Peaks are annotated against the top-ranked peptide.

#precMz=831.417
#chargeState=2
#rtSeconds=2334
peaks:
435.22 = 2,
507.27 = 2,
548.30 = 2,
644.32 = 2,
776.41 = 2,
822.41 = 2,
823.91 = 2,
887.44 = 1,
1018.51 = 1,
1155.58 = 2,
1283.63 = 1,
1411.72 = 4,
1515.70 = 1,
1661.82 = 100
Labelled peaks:
mz,ion
435.22,y4
507.27,b4
548.30,y5
644.32,b5
776.41,y7
822.41,parent-H2O²⁺
887.44,y8-NH3
1018.51,y9
1155.58,y10
1283.63,y11
1411.72,y12
1515.70,b13
1661.82,parent
Proposed peptides:
- SYKQHNQDLINSSK, very high
Chemical formula: C70H112N22O25
Monoisotopic mass: 1660.8169 Da
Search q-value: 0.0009
Cleavage: one end was not made by the enzyme

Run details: Organism of origin: Flavobacterium johnsoniae. Conditions of this sample: medium: CYE medium. Protease used: trypsin. Note that the instrument was timsTOF Pro.